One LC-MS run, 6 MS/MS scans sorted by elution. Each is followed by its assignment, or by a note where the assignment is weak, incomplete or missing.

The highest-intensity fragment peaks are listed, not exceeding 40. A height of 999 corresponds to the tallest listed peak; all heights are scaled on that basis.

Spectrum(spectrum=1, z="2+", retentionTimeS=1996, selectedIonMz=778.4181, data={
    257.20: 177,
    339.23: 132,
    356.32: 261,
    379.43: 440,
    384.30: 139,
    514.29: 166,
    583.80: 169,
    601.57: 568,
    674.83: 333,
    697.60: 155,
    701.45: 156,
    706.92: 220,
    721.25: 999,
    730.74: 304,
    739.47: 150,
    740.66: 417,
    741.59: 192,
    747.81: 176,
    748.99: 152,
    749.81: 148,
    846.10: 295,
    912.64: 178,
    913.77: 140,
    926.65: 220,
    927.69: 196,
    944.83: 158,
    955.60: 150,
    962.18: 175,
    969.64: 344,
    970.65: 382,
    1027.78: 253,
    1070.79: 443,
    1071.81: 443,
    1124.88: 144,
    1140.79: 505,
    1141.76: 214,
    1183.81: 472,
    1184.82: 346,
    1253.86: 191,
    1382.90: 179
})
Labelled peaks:
257.20,b3
339.23,b4-NH3
356.32,b4
601.57,y5
912.64,y8-NH3
955.60,b10
969.64,y9-NH3
1140.79,b12
1141.76,b12 isotope
1183.81,y11-NH3
1184.82,y11-NH3 isotope
1253.86,b13
Likeliest peptide: NAAVITGGDRANIQR
Reliability: very likely
Chemical formula: C63H110N24O22
Precursor error: -0.6 ppm
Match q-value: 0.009

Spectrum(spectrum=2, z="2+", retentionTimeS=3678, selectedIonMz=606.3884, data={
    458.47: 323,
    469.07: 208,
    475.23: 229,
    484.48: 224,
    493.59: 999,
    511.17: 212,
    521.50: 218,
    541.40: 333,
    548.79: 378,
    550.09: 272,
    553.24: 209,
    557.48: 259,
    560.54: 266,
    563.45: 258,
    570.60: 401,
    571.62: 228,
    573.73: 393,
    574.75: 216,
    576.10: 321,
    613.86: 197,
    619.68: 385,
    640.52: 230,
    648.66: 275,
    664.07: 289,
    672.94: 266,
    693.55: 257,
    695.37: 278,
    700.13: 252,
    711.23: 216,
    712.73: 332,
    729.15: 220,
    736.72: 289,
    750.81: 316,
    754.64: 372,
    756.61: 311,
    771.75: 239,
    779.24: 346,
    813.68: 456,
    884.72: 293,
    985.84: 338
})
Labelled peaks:
458.47,y4
493.59,y10 2+
550.09,y11 2+
754.64,b8
756.61,y7
813.68,y8
884.72,y9
985.84,y10
Likeliest peptide: ILTAGGKLPLTK
Reliability: near certain
Chemical formula: C56H102N14O15
Precursor error: -2.2 ppm
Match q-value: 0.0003

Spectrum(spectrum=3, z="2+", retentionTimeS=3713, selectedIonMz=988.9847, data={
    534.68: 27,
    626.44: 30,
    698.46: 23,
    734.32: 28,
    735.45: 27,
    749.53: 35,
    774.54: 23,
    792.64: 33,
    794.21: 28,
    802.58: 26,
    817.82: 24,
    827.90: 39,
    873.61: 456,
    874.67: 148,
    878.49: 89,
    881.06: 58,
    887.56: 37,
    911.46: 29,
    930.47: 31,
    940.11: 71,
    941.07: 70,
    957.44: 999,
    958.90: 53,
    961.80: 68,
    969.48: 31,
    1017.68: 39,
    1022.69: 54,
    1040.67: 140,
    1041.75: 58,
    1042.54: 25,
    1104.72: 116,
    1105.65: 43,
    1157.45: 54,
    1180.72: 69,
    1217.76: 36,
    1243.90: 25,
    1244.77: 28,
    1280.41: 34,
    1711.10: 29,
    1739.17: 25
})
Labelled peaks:
734.32,y6
873.61,b9
874.67,b9 isotope
930.47,b10
1017.68,b11
1104.72,y10
1105.65,y10 isotope
1243.90,b13
Likeliest peptide: GIGRGFGLDGSPEM[Oxidation]VQNAR
Reliability: toss-up

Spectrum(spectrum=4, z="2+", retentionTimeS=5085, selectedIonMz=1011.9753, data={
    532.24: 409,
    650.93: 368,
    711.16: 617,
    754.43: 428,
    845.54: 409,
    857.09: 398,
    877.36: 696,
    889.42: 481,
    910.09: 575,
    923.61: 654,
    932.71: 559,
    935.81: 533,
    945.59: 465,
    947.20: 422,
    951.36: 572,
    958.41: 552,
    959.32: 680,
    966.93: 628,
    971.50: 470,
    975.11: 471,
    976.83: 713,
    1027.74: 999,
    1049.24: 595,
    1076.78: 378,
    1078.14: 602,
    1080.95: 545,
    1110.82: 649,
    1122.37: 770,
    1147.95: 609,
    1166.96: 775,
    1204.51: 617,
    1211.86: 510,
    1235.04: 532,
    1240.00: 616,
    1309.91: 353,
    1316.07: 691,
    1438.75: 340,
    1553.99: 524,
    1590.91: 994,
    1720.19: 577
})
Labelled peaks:
532.24,y5
910.09,b17 2+
1590.91,b15
Likeliest peptide: VLDAAYESGERGGWVEVEG
Reliability: very likely
Chemical formula: C88H131N23O32
Precursor error: +1.5 ppm
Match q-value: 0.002

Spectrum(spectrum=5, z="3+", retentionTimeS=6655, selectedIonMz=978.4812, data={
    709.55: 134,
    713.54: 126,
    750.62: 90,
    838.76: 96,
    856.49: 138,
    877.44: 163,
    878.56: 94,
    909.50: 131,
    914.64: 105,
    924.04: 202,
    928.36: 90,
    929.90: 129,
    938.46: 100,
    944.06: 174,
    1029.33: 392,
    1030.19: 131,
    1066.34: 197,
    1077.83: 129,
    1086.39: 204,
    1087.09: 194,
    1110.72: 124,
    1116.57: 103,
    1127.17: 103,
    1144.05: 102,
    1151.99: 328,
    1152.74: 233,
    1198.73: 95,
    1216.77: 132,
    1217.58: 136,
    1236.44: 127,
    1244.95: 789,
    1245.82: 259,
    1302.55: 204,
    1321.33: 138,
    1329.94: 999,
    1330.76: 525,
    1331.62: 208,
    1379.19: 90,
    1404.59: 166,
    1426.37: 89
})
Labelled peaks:
709.55,y12 2+
877.44,b8
878.56,b8 isotope
929.90,b24 3+ or y24 3+
1029.33,y17 2+
1086.39,y18 2+
1144.05,b20-H2O 2+
1151.99,y19 2+
1217.58,b11
1244.95,y21 2+
1302.55,y11
1329.94,y23 2+
Likeliest peptide: FKGLGEMNPDQLWDTTMNPENRVLK
Reliability: very likely
Chemical formula: C128H201N35O40S2
Precursor error: +0.2 ppm
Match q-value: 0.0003

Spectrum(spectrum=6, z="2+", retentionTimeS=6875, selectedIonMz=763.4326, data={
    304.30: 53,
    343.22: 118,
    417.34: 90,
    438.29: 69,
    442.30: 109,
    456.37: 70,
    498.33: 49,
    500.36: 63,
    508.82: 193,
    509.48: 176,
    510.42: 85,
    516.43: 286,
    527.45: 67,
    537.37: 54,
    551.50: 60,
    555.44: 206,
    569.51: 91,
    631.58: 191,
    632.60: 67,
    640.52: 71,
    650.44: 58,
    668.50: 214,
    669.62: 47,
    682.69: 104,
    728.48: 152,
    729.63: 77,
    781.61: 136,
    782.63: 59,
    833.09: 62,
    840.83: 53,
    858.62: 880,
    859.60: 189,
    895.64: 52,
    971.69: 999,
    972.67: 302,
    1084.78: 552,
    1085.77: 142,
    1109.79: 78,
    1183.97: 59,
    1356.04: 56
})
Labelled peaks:
304.30,y2
343.22,b4
417.34,y3
442.30,b5
498.33,y4-H2O
516.43,y4
527.45,a6
537.37,b6-H2O
555.44,b6
631.58,y5
632.60,y5 isotope
640.52,a7
668.50,b7
669.62,b7 isotope
781.61,b8
782.63,b8 isotope
858.62,y7
859.60,y7 isotope
895.64,b9
971.69,y8
972.67,y8 isotope
1084.78,y9
1085.77,y9 isotope
1109.79,b11
Likeliest peptide: AVGDVILINDVIER
Reliability: near certain
Chemical formula: C67H116N18O22
Precursor error: -0.3 ppm
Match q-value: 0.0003

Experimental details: This sample is of Haloferax volcanii origin. The study maps the protein-protein interaction network of archaeal translation initiation factors and RNA polymerase subunits in Haloferax volcanii. N-terminally His6-tagged baits were overproduced in deletion or wild-type strains, affinity isolated under high salt, and co-isolated proteins identified by LC-MS/MS, with DHFR-overproducing and empty-vector strains as negative controls, in three biological replicates. Conditions of this sample: material: cytoplasmic extract, nickel affinity eluate; extract: His6-tag co-affinity isolation, tryptic digest. The peptides come from proteins digested with trypsin. Instrument = LTQ Orbitrap Velos; fragmentation = CID. Expect fragment mass errors of up to 0.5 m/z.